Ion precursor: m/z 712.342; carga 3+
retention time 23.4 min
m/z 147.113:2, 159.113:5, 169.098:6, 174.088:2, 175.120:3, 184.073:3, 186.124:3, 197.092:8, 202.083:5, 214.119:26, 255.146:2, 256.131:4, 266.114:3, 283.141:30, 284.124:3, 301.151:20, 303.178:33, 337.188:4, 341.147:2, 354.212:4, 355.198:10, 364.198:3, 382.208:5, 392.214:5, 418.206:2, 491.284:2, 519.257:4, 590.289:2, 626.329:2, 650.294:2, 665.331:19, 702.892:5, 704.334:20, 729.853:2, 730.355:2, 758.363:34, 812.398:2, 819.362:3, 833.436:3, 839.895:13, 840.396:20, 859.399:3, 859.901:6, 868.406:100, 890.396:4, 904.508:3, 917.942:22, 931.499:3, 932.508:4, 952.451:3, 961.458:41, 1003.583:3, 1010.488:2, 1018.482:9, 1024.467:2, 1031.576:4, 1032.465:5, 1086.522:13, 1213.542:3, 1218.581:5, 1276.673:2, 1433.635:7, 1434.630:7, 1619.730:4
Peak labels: 868.406 is y17 2+, 961.458 is y19 2+, 758.363 is y15 2+, 303.178 is y3, 283.141 is b3-H2O, 214.119 is b2, 917.942 is y18 2+, 704.334 is y7, 840.396 is y16 2+ M+1, 301.151 is b3, 665.331 is y13 2+, 839.895 is y16 2+, 1086.522 is y11, 1018.482 is y20 2+, 197.092 is b2-NH3, 859.901 is y17-NH3 2+, 382.208 is b4-H2O, 202.083 is internal-NS, 519.257 is y5, 890.396 is y9, 175.120 is y1, 952.451 is b19 2+, 186.124 is a2, 284.124 is b3-NH3, 819.362 is y8, 184.073 is internal-NS-H2O, 418.206 is y4, 730.355 is y14 2+ M+1, 590.289 is y6, 729.853 is y14 2+, 174.088 is internal-NS-CO
Rank 1: VNSVGYGESRPVADNATDAGR - very strong, 99%
Explained intensity: 79%
Bonds covered: 18 of 20
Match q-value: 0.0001
Protein match: Outer membrane porin OprF (oprF, Q883Q1)
Residues the ladder does not order: S9-R10, P11-V12

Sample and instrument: The study sought Arabidopsis apoplastic proteases that cleave bacterial flagellin at the C-terminus of the flg22 epitope. Proteins secreted into submerged culture medium were separated by native two-dimensional electrophoresis, active gel pieces were found with a fluorescence-quenching substrate and identified by in-gel digestion proteomics. Flagellin digests made with medium from wild-type and subtilase mutant plants were compared, and the leaf apoplast proteome was compared with the submerged culture medium proteome. Enzyme: trypsin. The instrument in this experiment was Q Exactive; ions were fragmented by HCD.